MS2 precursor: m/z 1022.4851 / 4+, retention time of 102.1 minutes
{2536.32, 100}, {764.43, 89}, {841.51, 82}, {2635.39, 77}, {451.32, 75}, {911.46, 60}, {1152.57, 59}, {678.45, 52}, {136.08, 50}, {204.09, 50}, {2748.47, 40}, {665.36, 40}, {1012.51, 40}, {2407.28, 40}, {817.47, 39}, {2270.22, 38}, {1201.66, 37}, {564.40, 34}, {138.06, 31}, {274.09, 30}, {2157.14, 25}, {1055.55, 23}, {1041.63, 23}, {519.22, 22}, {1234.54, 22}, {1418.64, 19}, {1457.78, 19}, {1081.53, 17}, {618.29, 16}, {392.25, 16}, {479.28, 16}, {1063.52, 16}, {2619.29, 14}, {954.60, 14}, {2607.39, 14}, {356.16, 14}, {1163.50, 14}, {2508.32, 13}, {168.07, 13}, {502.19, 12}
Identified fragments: imm. Y 136.08, int. PSGN 356.16, b1 392.25, y1 451.32, b2 479.28, int. PSGNY 519.22, y2 564.40, int. PSGNYV 618.29, b3 665.36, y3 678.45, b4 764.43, y4 841.51, b5 911.46, y5 954.60, b6 1012.51, y6 1041.63, b7 1163.50, y7 1201.66, b8 1234.54, y21 2619.29
Sequences that fit:
- [TMTpro]-SSWVM[Oxidation]TC[Trioxidation]AYAPSGNYVAC[Carbamidomethyl]GGLDNIC[Carbamidomethyl]SIYNLK[TMTpro]	0.90
Monoisotopic mass: 4085.9128 Da
Precursor error: -0.4 ppm
Matched intensity: 52%
Bonds covered: 16 of 30
Measured neutral mass: 4085.911 Da

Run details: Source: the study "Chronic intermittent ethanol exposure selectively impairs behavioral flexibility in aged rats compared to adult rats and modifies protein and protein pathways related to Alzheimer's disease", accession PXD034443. Organism(s): Rattus norvegicus. Sample details: material: hippocampus; time: aged (70 weeks old at start); tmt mix: ethanol gavage and water gavage rats; fraction: 7. Enzyme: trypsin. The measurements were made on Q Exactive HF.